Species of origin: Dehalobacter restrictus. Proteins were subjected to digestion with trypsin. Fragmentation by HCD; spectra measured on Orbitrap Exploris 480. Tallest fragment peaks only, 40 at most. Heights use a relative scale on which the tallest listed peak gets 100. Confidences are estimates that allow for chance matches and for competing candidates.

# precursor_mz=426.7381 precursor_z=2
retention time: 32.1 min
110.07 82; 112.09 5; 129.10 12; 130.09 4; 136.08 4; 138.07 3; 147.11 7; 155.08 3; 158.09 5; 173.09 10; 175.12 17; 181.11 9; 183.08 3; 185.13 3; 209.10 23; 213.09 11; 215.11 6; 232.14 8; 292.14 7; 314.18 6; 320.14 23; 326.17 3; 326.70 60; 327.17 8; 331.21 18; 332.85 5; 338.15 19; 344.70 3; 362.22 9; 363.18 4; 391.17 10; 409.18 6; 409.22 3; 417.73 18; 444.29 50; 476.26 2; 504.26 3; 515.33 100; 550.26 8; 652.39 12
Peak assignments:
175.12,y1 +R
232.14,y2 +G
331.21,y3 +V
444.29,y4 +I
515.33,y5 +A
652.39,y6 +H
326.70,y6^2+
362.22,y7^2+ +A
338.15,b3 +EAH
409.18,b4 +A
158.09,y1-NH3
215.11,y2-NH3
314.18,y3-NH3
183.08,b2-H2O
320.14,b3-H2O
391.17,b4-H2O
504.26,b5-H2O
173.09,a2
417.73,p-H2O^2+
181.11,internal AH-CO
185.13,internal AI
209.10,internal AH
110.07,H immonium
112.09,R-NH3 immonium
Proposed peptides:
1) EAHAIVGR 99%
PTMs: none
Chemical formula: C36H61N13O11
Calculated mass: 851.4613 Da
Mass error: +0.3 ppm
Intensity explained: 85%
Bond coverage: 7 of 7
From protein: Argininosuccinate lyase (argH, A0A857DGD9)
Position in protein: 382-389
Observed mass: 851.462 Da